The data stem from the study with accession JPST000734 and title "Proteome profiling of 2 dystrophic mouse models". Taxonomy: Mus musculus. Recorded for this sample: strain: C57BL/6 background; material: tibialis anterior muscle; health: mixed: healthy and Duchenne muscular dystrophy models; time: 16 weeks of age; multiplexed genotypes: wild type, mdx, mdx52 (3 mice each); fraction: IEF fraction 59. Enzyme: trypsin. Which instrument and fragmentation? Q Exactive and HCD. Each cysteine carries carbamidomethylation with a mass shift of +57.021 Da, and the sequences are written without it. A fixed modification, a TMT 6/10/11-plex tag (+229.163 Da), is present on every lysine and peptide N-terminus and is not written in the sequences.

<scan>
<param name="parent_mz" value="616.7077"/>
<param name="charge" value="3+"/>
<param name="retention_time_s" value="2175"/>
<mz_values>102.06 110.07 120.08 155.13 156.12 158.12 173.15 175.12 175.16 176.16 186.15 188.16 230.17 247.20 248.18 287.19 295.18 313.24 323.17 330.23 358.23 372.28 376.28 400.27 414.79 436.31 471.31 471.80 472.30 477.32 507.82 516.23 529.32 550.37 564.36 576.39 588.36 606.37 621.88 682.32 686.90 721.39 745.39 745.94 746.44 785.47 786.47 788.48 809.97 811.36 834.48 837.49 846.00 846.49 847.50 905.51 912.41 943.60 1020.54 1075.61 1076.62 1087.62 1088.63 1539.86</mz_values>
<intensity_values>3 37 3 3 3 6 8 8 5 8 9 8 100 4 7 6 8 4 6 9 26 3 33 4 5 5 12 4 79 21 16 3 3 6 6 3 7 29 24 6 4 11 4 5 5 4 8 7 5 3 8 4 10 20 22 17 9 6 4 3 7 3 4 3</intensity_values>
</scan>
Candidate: QLKDAIDETK (almost certain, 99%)
Modified residues: only the fixed ones
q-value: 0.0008
Protein match: Platelet-activating factor acetylhydrolase (Pla2g7, Q60963)
Residues: 256-265
Species: Mus musculus
Observed mass: 1847.101 Da
Residues the ladder does not order: none
Assigned peaks:
m/z 102.06: E immonium
m/z 230.17: tag ion
m/z 295.18: y3-NH3 2+
m/z 330.23: a1
m/z 358.23: b1
m/z 376.28: y1
m/z 414.79: b3 2+
m/z 471.31: b2
m/z 472.30: b4 2+
m/z 477.32: y2
m/z 507.82: b5 2+
m/z 564.36: b6 2+
m/z 588.36: y3-H2O
m/z 606.37: y3
m/z 621.88: b7 2+
m/z 721.39: y4
m/z 745.94: y9 2+
m/z 746.44: y9 2+ M+1
m/z 834.48: y5
m/z 905.51: y6
m/z 943.60: b4
m/z 1020.54: y7